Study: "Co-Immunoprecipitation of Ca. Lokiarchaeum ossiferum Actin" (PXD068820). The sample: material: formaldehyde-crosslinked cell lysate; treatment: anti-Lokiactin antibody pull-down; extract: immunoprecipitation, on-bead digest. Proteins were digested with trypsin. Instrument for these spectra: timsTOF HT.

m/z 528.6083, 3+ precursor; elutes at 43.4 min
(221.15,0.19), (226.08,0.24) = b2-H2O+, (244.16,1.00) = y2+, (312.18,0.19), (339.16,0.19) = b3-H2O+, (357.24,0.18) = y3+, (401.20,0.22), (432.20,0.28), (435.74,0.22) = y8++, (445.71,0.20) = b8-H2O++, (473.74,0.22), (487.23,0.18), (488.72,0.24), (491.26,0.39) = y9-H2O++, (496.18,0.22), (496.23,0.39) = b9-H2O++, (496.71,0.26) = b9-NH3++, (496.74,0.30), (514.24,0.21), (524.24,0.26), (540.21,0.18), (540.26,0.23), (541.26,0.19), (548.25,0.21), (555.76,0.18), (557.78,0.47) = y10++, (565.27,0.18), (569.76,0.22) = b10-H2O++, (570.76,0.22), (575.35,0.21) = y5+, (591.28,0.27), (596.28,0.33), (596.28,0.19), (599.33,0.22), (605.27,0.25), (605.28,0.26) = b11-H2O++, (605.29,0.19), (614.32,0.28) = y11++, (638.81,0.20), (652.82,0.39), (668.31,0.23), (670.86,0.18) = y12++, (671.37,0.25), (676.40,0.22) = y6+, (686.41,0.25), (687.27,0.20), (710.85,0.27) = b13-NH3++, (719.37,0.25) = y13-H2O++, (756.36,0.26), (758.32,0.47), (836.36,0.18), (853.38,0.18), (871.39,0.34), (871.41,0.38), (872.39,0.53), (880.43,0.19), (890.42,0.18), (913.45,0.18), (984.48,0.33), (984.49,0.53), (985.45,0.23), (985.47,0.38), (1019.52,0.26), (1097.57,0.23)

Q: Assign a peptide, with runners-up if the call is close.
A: QDLIDEGHTFAIPK (almost certain, 99%)

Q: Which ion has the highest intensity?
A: The peak at m/z 244.16 is assigned to y2+, which represents the last 2 residues (PK), charge 1+.